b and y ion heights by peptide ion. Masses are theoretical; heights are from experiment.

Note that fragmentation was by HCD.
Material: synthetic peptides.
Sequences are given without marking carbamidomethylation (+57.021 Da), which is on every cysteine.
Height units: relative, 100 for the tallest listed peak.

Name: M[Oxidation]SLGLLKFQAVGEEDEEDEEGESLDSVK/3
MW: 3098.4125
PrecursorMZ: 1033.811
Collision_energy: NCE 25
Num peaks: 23
147.113 22 y1
235.075 39 b2
333.213 27 y3
348.159 37 b3
448.240 36 y4
518.264 22 b5
553.307 20 b10^2
631.348 33 b6
631.352 33 b12^2
648.356 61 y6
759.443 14 b7
777.399 31 y7
834.420 100 y8
963.463 58 y9
1092.505 47 y10
1105.607 27 b10
1204.676 38 b11
1207.532 63 y11
1336.575 40 y12
1376.638 14 y25^2
1465.618 22 y13
1580.645 26 y14
1709.687 15 y15

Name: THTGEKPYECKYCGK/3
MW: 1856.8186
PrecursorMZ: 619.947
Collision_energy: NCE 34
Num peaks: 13
147.113 18 y1
204.134 18 y2
239.114 100 b2
340.162 10 b3
364.165 17 y3
526.226 9 b5
527.228 7 y4
602.760 10 y9^2
666.807 7 y10^2
759.839 5 y12^2
810.363 22 y13^2
815.354 12 y6
1107.460 5 y8

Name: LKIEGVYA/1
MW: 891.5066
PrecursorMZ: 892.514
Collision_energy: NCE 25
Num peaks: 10
242.186 8 b2
253.118 5 y2
355.270 5 b3
484.313 20 b4
538.251 8 y5
541.334 7 b5
640.403 100 b6
651.335 9 y6
779.430 2 y7
803.466 48 b7

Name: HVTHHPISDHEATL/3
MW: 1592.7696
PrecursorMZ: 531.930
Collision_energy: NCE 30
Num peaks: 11
132.102 29 y1
233.150 52 y2
237.135 49 b2
306.654 100 b5^2
475.241 73 b4
491.746 57 y9^2
581.281 53 b10^2
612.300 50 b5
645.802 34 b11^2
681.321 45 b12^2
982.484 58 y9

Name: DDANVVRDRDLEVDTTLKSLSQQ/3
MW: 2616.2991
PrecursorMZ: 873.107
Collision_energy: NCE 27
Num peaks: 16
147.076 87 y1
275.135 13 y2
362.167 19 y3
578.771 59 b10^2
690.378 14 y6
699.834 15 b12^2
749.368 30 b13^2
806.882 100 b14^2
885.406 25 b8
907.929 26 b16^2
964.471 92 b17^2
1005.557 27 y9
1028.519 51 b18^2
1128.577 41 b20^2
1172.093 25 b21^2
1236.122 17 b22^2

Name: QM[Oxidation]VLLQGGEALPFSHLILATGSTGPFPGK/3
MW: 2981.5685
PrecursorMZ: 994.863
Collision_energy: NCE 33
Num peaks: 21
147.113 17 y1
204.134 12 y2
276.101 47 b2
301.187 100 y3
375.170 30 b3
488.254 15 b4
545.308 10 y5
602.330 22 y6
703.377 10 y7
729.396 7 b6
790.409 14 y8
847.431 24 y9
913.994 21 y18^2
948.479 16 y10
1019.516 37 y11
1127.597 19 y23^2
1132.600 34 y12
1191.626 12 y24^2
1245.684 23 y13
1358.768 11 y14
1826.980 11 y18

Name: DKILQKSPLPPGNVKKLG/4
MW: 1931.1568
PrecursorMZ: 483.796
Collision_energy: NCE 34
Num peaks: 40
189.123 4 y2
239.154 2 y7^3
244.129 9 b2
272.694 1 y5^2
303.855 3 y9^3
317.218 4 y3
329.716 1 y6^2
357.213 8 b3
358.227 2 y7^2
363.729 1 b6^2
373.901 5 y11^3
374.229 4 b10^3
402.912 1 y12^3
406.753 13 y8^2
407.245 10 b7^2
445.313 4 y4
445.610 1 y13^3
455.279 100 y9^2
470.297 4 b4
488.296 1 y14^3
511.821 3 y10^2
512.313 6 b9^2
525.991 1 y15^3
544.382 1 y5
560.348 4 y11^2
560.840 3 b10^2
563.686 1 y16^3
598.356 3 b5
603.864 2 y12^2
609.366 1 b11^2
637.877 1 b12^2
658.425 1 y6
667.911 1 y13^2
694.898 1 b13^2
715.446 2 y7
726.451 3 b6
731.941 1 y14^2
812.499 9 y8
909.552 9 y9
1023.620 1 b9

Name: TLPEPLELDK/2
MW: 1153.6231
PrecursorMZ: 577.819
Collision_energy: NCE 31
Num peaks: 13
147.113 2 y1
215.139 14 b2
262.140 2 y2
357.705 10 y6^2
375.224 4 y3
470.753 50 y8^2
504.266 5 y4
527.295 1 y9^2
617.350 2 y5
651.371 1 b6
714.403 100 y6
843.446 9 y7
940.499 58 y8

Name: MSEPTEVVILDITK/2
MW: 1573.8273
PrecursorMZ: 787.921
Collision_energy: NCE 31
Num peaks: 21
147.113 7 y1
219.080 22 b2
248.160 18 y2
348.122 11 b3
361.245 14 y3
476.271 29 y4
546.223 1 b5
589.356 37 y5
614.363 87 y11^2
675.265 4 b6
678.885 2 y12^2
702.440 54 y6
774.334 3 b7
801.508 80 y7
873.402 1 b8
900.576 52 y8
1029.619 37 y9
1130.667 30 y10
1227.719 100 y11
1356.762 7 y12
1443.794 11 y13